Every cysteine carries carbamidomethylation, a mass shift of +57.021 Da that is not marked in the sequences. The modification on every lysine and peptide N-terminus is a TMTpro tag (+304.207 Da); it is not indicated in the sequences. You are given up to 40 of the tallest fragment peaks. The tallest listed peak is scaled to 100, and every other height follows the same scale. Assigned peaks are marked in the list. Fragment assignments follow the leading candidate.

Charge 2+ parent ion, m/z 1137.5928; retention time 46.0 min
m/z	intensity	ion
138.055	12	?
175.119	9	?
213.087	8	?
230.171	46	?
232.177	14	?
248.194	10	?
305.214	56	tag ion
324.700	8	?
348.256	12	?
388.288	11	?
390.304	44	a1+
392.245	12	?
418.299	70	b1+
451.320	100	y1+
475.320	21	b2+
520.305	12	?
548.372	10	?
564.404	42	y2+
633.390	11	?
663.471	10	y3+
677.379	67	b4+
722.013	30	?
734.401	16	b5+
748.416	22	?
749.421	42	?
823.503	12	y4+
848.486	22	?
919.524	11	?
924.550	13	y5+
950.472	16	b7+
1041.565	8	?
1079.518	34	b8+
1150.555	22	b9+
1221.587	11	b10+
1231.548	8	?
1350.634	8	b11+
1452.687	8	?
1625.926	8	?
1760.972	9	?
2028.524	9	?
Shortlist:
1. IGSDGSEEAAETCVLK (very high)
Intensity explained: 60%; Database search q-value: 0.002; Source protein: Peroxisomal ATPase PEX1 (Pex1, D3ZZB2); Location: 369-384; Taxon: Rattus norvegicus; Order not shown by the fragments: S3-D4, S6-E7

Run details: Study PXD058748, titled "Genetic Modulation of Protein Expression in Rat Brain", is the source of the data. Biological source: Rattus norvegicus. Conditions of this sample: material: whole brain. Proteins were digested with trypsin. Instrument and fragmentation method: Orbitrap Fusion, HCD.